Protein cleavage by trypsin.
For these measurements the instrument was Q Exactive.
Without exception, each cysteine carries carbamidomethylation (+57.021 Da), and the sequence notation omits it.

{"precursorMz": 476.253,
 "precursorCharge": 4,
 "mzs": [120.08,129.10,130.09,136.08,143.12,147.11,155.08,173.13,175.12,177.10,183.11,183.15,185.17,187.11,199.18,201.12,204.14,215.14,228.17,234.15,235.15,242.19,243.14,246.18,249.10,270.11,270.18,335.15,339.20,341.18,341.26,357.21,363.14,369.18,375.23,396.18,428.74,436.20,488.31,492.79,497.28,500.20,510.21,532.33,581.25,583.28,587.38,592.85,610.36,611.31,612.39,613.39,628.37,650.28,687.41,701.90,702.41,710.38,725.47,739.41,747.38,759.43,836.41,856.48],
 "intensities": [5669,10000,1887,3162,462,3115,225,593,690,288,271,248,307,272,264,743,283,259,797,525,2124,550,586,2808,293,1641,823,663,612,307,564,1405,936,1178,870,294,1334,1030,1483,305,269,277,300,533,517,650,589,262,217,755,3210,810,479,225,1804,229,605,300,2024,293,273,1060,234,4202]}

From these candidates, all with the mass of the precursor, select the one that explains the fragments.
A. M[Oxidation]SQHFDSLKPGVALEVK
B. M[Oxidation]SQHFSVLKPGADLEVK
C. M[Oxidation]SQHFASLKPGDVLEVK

C, which is M[Oxidation]SQHFASLKPGDVLEVK.

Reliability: confident, 99%
Assigned peaks:
- immonium F, 120.08
- y1-H2O, 129.10
- y1-NH3, 130.09
- y1, 147.11
- y2-H2O, 228.17
- y2, 246.18
- PGD internal, 270.11
- y3-H2O, 357.21
- PGDV internal, 369.18
- y3, 375.23
- y8 2+, 428.74
- y4, 488.31
- y9 2+, 492.79
- b4, 500.20
- y5, 587.38
- y11 2+, 592.85
- PGDVLE internal, 611.31
- y12 2+, 628.37
- y13 2+, 701.90
- y6, 702.41
- y7, 759.43
- y8, 856.48